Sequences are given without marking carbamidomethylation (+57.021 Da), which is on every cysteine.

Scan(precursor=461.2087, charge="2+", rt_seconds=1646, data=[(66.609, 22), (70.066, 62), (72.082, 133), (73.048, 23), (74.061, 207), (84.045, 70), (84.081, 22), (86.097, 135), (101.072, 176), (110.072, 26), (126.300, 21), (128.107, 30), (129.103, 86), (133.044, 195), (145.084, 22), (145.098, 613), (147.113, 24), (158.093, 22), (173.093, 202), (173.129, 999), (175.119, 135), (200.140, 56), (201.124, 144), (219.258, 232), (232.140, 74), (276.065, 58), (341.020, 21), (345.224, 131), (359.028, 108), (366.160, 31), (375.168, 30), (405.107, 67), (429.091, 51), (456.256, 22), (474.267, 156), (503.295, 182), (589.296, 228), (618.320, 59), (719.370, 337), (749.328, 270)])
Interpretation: TACDQ[+0.9840]LGR, 0.99
PTMs: deamidation on Q5 | Elemental formula: C35H60N12O15S | Theoretical neutral mass: 920.4022 Da | Intensity explained: 47% | Bond coverage: 6 of 7 | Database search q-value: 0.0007 | Observed mass: 920.403 Da | Order not shown by the fragments: T1-A2
Fragment annotation:
74.061	a1
86.097	immonium L/I
133.044	immonium C(cam)
145.098	a2
158.093	y1-NH3
173.093	b2
175.119	y1
232.140	y2
276.065	int. CD
345.224	y3
366.160	y6-H2O(2+)
375.168	y6(2+)
405.107	int. CDQ[+0.9840]
456.256	y4-H2O
474.267	y4
589.296	y5
749.328	y6

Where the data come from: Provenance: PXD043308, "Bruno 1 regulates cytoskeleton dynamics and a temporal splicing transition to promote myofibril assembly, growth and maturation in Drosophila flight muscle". The sample was sourced from Drosophila melanogaster. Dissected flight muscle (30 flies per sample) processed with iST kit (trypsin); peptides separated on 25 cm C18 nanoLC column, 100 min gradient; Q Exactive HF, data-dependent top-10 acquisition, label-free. Conditions of this sample: material: flight muscle. Enzymatic digestion was performed using trypsin. For these measurements the instrument was Q Exactive HF and fragmentation was done by HCD.